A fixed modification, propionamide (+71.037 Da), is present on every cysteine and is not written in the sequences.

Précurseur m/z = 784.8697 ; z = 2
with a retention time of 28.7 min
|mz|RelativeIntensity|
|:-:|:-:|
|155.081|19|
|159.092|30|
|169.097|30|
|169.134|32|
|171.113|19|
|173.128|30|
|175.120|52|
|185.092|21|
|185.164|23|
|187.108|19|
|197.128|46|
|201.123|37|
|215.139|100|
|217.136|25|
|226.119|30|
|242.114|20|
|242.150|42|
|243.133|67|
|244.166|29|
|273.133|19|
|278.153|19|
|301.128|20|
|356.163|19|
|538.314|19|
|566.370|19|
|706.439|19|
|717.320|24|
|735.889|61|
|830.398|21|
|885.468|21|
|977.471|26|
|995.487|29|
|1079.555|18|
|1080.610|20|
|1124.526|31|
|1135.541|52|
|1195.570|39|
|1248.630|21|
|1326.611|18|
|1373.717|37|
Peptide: EIMAEDDQVFLMK [high, 99%]
Modifications: none | Formula: C68H109N15O23S2 | Share of listed intensity explained: 30% | Bonds covered: 6 of 12 | Protein match: Cytoplasmic dynein 1 light intermediate chain 1 (Dync1li1, Q8R1Q8) | Location: 366-378 | Organism: Mus musculus | Precursor neutral mass: 1567.725 Da | Residues whose order the peaks leave open: E1-I2, D6-V9, F10-L11, M12-K13
What each peak is:
mz,ion
215.139,a2
243.133,b2
278.153,y2
356.163,b3-H2O
538.314,y4
977.471,y8-H2O
995.487,y8
1124.526,y9
1195.570,y10
1326.611,y11

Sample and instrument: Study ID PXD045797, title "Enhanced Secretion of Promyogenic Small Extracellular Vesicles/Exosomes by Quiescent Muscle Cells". Taxon: Mus musculus. Proteins were subjected to digestion with trypsin. Note that the data were acquired on Orbitrap Exploris 240 with HCD fragmentation.